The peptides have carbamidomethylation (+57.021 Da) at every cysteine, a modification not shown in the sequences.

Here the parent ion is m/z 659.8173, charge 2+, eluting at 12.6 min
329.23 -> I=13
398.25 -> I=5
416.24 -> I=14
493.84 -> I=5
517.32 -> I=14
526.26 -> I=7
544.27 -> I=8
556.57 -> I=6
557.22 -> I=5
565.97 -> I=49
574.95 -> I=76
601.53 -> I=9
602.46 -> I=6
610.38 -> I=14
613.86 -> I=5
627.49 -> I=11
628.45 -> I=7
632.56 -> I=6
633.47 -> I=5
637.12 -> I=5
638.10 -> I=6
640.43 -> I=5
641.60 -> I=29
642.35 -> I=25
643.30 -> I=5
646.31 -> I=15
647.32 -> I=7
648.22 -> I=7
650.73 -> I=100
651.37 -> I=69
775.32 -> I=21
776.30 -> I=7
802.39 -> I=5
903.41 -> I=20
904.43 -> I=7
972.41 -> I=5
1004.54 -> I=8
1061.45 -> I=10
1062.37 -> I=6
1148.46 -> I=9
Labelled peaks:
| m/z | ion |
|---|---|
| 329.23 | y3 |
| 517.32 | y5 |
| 646.31 | y6 |
| 775.32 | y7 |
| 1004.54 | y9 |
| 1061.45 | y10 |
| 1148.46 | y11 |
| 574.95 | y11(2+) |
| 610.38 | y12(2+) |
| 544.27 | b6 |
| 802.39 | b8 |
| 493.84 | y9-H2O(2+) |
| 565.97 | y11-H2O(2+) |
| 601.53 | y12-H2O(2+) |
| 526.26 | b6-H2O |
| 972.41 | b10-H2O |
| 416.24 | y4 or b5 |
| 903.41 | y8 or b9 |
| 650.73 | precursor-H2O(2+) |
| 647.32 | y6+i |
| 776.30 | y7+i |
| 1062.37 | y10+i |
Candidates:
- VASGTQEETSGPR (confidence 0.99)
Modified residues: none; Molecular formula: C52H87N17O23; Calculated monoisotopic mass: 1317.6161 Da; Mass error: +3.0 ppm; Cleavages seen: 8 of 12; Precursor neutral mass: 1317.620 Da; Stretches of unproven order: T5-Q6, T9-S10, G11-R13

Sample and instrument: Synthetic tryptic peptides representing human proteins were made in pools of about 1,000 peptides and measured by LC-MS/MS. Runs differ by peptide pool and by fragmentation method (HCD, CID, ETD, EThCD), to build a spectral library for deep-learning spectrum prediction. Sample conditions: run type: standard; material: synthetic tryptic peptide pool. The instrument was Orbitrap Fusion ETD, and the fragmentation method was CID. The fragment scans are low resolution (about ±0.5 m/z). Source: synthetic peptides.